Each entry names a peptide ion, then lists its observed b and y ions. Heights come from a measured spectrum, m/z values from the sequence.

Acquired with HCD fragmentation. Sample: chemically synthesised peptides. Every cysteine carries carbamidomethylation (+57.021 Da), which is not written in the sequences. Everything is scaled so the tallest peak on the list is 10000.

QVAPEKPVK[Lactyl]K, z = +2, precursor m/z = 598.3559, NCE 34
897.54 (10000) "y7"
543.35 (7725) "y4"
968.58 (7178) "y8"
449.27 (6099) "y7++"
228.13 (3635) "b2"
484.79 (3079) "y8++"
347.23 (3018) "y2"
671.45 (2913) "y5"
299.17 (2393) "b3"
147.11 (1462) "y1"
800.49 (1360) "y6"
849.48 (626) "b8"
1067.65 (388) "y9"
446.30 (260) "y3"
525.30 (226) "b9++"
1049.60 (186) "b9"
534.33 (160) "y9++"
400.75 (73) "y6++"
336.23 (63) "y5++"
653.36 (51) "b6"

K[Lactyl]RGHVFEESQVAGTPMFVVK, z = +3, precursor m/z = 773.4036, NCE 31
949.52 (10000) "y9"
528.27 (9077) "b8++"
635.81 (7520) "b10++"
878.48 (7002) "y8"
147.11 (6128) "y1"
685.35 (5825) "b11++"
173.13 (5527) "y3++"
399.22 (5508) "b6++"
720.41 (5366) "y6"
246.18 (3826) "y2"
650.37 (3611) "b5"
551.30 (3521) "b4"
571.78 (3411) "b9++"
463.75 (3301) "b7++"
276.16 (2793) "b4++"
797.44 (2703) "b6"
1270.62 (2693) "b10"
821.46 (2247) "y7"
913.95 (2157) "b16++"
926.48 (1957) "b7"
345.25 (1890) "y3"
720.87 (1774) "b12++"
1048.59 (1471) "y10"
749.38 (1186) "b13++"
1055.53 (1003) "b8"
492.32 (984) "y4"
884.45 (739) "y16++"
1037.01 (679) "b18++"
1086.55 (578) "b19++"
1142.56 (574) "b9"
1263.68 (539) "y12"
761.38 (437) "y14++"
1369.69 (328) "b11"
325.69 (281) "b5++"
439.74 (160) "y8++"
1598.79 (129) "b14"
1059.54 (118) "y19++"

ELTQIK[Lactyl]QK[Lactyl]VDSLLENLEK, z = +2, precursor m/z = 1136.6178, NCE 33
1060.55 (10000) "y9"
503.28 (9312) "y4"
1159.62 (9082) "y10"
243.13 (8896) "b2"
1359.74 (8286) "y11"
745.41 (8159) "y6"
632.33 (7822) "y5"
945.53 (7344) "y8"
1687.91 (6978) "y13"
1487.80 (6650) "y12"
472.24 (6284) "b4"
585.32 (3408) "b5"
276.16 (3250) "y2"
389.24 (3142) "y3"
858.49 (2629) "y7"
344.18 (2588) "b3"
147.11 (2438) "y1"
1801.00 (1631) "y14"
785.44 (1306) "b6"
1113.61 (1101) "b8"
913.50 (848) "b7"
744.40 (457) "y12++"
1212.68 (454) "b9"
844.46 (418) "y13++"
1414.74 (328) "b11"

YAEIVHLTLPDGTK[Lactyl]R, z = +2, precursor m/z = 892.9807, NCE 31
745.38 (10000) "y6"
1072.60 (9409) "y9"
959.52 (8838) "y8"
533.30 (8438) "y4"
364.15 (8267) "b3"
1209.66 (7939) "y10"
235.11 (5752) "b2"
713.36 (3777) "b6"
175.12 (3706) "y1"
858.47 (3677) "y7"
477.23 (3628) "b4"
605.33 (3428) "y10++"
1308.73 (2600) "y11"
576.30 (2378) "b5"
826.45 (2266) "b7"
711.41 (1390) "y12++"
927.49 (1298) "b8"
1040.58 (1005) "b9"
375.24 (820) "y2"
775.93 (800) "y13++"
811.45 (776) "y14++"
654.87 (649) "y11++"
1252.66 (495) "b11"
648.33 (462) "y5"
1421.81 (290) "y12"
1550.85 (223) "y13"
480.26 (109) "y8++"
476.28 (91) "y3"